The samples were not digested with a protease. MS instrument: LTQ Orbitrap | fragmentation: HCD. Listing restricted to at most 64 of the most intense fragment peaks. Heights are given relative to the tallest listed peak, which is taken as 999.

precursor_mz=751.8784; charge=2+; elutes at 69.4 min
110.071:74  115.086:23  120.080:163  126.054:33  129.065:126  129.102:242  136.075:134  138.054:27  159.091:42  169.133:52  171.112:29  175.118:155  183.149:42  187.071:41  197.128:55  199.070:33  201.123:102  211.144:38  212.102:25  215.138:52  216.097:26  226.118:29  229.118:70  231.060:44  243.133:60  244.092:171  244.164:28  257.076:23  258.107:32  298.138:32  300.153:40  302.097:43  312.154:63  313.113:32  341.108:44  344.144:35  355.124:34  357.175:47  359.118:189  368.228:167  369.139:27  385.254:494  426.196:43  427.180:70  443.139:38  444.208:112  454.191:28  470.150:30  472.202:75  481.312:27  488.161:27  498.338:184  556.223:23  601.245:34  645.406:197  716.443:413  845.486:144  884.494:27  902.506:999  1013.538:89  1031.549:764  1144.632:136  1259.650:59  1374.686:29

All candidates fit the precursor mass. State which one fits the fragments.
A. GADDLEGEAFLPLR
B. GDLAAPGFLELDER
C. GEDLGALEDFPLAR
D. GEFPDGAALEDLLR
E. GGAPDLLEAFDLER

A, i.e. GADDLEGEAFLPLR.

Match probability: 99%
Assigned peaks: [(120.080, "immonium F"), (129.065, "b2"), (175.118, "y1"), (183.149, "LP-CO internal"), (187.071, "AD internal"), (201.123, "DL-CO internal"), (211.144, "LP internal"), (215.138, "LE-CO internal"), (216.097, "a3"), (229.118, "DL internal"), (231.060, "DD internal"), (243.133, "LE internal"), (244.092, "b3"), (258.107, "GEA internal"), (300.153, "LEG internal"), (302.097, "ADD internal"), (341.108, "b4-H2O"), (344.144, "DDL internal"), (359.118, "b4"), (368.228, "y3-NH3"), (385.254, "y3"), (444.208, "a5"), (454.191, "b5-H2O"), (472.202, "b5"), (481.312, "y4-NH3"), (498.338, "y4"), (601.245, "b6"), (645.406, "y5"), (716.443, "y6"), (845.486, "y7"), (884.494, "y8-H2O"), (902.506, "y8"), (1013.538, "y9-H2O"), (1031.549, "y9"), (1144.632, "y10"), (1259.650, "y11"), (1374.686, "y12")]